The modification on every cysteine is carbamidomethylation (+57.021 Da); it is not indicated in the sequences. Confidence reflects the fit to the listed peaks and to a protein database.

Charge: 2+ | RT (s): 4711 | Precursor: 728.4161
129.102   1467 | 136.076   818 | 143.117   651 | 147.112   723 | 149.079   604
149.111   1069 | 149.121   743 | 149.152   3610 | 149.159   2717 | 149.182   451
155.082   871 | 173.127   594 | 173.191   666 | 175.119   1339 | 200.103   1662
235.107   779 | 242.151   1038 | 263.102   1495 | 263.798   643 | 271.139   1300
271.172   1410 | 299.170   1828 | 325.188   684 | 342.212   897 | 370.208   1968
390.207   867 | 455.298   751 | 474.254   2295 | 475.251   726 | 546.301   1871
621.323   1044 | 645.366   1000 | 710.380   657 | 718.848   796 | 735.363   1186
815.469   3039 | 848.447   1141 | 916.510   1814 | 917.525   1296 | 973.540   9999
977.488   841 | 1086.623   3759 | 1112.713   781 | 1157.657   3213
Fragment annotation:
175.119  y1 +R
390.207  y4 +GAS
546.301  y6 +GV
645.366  y7 +V
815.469  y9 +GL
916.510  y10 +T
973.540  y11 +G
1086.623  y12 +L
1157.657  y13 +A
200.103  b3 +AGA
299.170  b4 +V
370.208  b5 +A
342.212  a5
242.151  internal-AVA
Possible sequences:
1) AGAVALGTGLVGVGASR, secure
Modified residues: none; Molecular formula: C62H110N20O20; Theoretical neutral mass: 1454.8205 Da; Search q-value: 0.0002; Protein's organism: Homo sapiens; Neutral mass: 1454.818 Da; Termini: one end was not made by the enzyme

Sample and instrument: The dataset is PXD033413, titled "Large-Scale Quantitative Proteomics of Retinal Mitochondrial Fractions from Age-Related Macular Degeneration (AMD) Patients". This one is from Homo sapiens. The sample: material: retinal pigment epithelium, organelle-enriched fraction; clinical group: early AMD (Minnesota Grading System stage 2). The proteins were cleaved with trypsin. MS instrument: Orbitrap Fusion Lumos.